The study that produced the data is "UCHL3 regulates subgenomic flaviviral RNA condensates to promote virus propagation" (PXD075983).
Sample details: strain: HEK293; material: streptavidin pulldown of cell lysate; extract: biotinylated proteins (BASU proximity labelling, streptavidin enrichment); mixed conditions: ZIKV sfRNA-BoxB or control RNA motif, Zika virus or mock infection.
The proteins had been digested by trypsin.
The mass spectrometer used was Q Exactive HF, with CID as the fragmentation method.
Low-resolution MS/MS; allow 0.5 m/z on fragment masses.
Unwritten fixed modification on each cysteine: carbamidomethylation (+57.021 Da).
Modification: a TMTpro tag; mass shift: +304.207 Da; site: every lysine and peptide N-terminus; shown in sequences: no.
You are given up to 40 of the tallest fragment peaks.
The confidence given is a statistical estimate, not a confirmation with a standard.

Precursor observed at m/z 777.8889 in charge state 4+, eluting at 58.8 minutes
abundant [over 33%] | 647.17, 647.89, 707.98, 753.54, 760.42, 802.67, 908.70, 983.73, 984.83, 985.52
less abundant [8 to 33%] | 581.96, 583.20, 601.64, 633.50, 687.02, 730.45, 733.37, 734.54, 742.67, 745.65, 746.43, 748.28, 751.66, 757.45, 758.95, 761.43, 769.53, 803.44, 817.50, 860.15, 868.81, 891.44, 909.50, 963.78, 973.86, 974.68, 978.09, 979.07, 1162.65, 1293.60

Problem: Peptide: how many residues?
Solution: 22 residues long.

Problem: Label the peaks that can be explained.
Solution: {"y14^2": 908.70, "y12^2": 802.67, "b8^2": 647.17, "b10^2": 753.54, "y9^2 or b9-H2O^2": 687.02, "y13^2 or b13-H2O^2": 860.15, "b21^3": 979.07, "b8": 1293.60, "y11^2": 758.95, "y17^3": 734.54, "b7^2": 583.20, "y7^2": 581.96, "y7": 1162.65, "b15^2": 973.86, "b4-H2O or y10^2": 730.45, "b4": 748.28, "b13^2": 868.81, "b5-NH3": 891.44}

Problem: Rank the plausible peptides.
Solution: RSEACPCQPDSGSPLPAEEEKR, probability 99%

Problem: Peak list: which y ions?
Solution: y7, y11, y12, y14 and y17.

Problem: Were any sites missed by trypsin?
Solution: 2 in total, after R1 and K21.

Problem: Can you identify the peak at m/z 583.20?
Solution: The ion b7^2 accounts for m/z 583.20: the first 7 residues (RSEACPC), charge 2+.